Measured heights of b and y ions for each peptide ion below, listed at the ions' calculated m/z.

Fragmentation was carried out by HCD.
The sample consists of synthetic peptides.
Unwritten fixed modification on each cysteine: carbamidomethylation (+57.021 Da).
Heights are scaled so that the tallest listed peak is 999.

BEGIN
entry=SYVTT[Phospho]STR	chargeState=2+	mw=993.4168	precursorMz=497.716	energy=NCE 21
(175.119,20) [y1],(251.103,689) [b2],(276.167,20) [y2],(350.171,210) [b3],(363.199,70) [y3],(372.668,270) [y6++],(451.219,50) [b4],(454.200,90) [y7++],
(544.213,80) [y4],(645.260,579) [y5],(744.329,999) [y6]
END

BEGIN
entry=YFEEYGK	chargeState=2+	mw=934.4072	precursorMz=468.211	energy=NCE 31
(147.113,130) [y1],(204.134,460) [y2],(311.139,130) [b2],(367.198,809) [y3],(386.679,40) [y6++],(440.182,30) [b3],(496.240,280) [y4],(569.224,40) [b4],
(625.283,999) [y5],(772.351,959) [y6]
END

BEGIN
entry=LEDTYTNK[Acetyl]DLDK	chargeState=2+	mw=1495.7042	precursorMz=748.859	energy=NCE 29
(147.113,250) [y1],(243.134,999) [b2],(262.140,320) [y2],(358.161,519) [b3],(375.224,220) [y3],(459.209,290) [b4],(490.251,490) [y4],(519.759,20) [y8++],
(622.272,40) [b5],(660.356,420) [y5],(723.320,30) [b6],(774.399,390) [y6],(875.447,929) [y7],(1038.510,589) [y8],(1139.558,290) [y9],(1254.585,659) [y10],
(1383.627,130) [y11]
END

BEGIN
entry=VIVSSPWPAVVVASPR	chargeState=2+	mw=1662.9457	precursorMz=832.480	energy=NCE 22
(213.160,200) [b2],(272.172,30) [y2],(312.228,180) [b3],(359.204,60) [y3],(399.260,70) [b4],(430.241,40) [y4],(448.272,10) [y9++],(486.292,180) [b5],
(529.309,70) [y5],(583.345,10) [b6],(589.838,240) [y11++],(628.378,80) [y6],(633.354,130) [y12++],(676.870,60) [y13++],(726.404,240) [y14++],(727.446,20) [y7],
(769.424,70) [b7],(782.946,10) [y15++],(798.483,10) [y8],(895.536,290) [y9],(1036.583,40) [b10],(1081.615,60) [y10],(1135.651,20) [b11],(1178.668,999) [y11],
(1234.719,10) [b12],(1265.700,120) [y12],(1305.757,10) [b13],(1352.732,170) [y13],(1451.801,60) [y14]
END

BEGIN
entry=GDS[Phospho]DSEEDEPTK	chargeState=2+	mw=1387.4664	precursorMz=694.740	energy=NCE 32
(147.113,230) [y1],(173.056,200) [b2],(248.160,160) [y2],(345.213,999) [y3],(474.256,200) [y4],(589.283,350) [y5],(718.325,629) [y6],(847.368,539) [y7],
(934.400,659) [y8],(1049.427,190) [y9]
END

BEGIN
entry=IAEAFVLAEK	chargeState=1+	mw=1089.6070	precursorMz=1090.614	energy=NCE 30
(147.113,120) [y1],(185.128,170) [b2],(276.155,70) [y2],(314.171,270) [b3],(347.193,310) [y3],(385.208,400) [b4],(460.277,959) [y4],(532.277,669) [b5],
(559.345,460) [y5],(631.345,999) [b6],(706.413,240) [y6],(744.429,240) [b7],(777.451,190) [y7],(815.466,130) [b8],(906.493,110) [y8]
END

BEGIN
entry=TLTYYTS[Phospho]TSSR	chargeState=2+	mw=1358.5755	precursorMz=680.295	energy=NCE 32
(175.119,130) [y1],(215.139,999) [b2],(262.151,360) [y2],(316.187,470) [b3],(479.250,70) [b4],(617.229,170) [y5],(718.277,430) [y6],(881.340,450) [y7],
(1044.403,200) [y8],(1145.451,220) [y9]
END

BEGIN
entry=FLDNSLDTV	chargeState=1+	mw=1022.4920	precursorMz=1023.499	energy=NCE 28
(219.134,100) [y2],(261.160,450) [b2],(334.161,50) [y3],(376.187,480) [b3],(447.245,60) [y4],(490.230,470) [b4],(534.277,70) [y5],(577.262,999) [b5],
(648.320,60) [y6],(690.346,310) [b6],(763.347,60) [y7],(805.373,629) [b7],(906.420,280) [b8]
END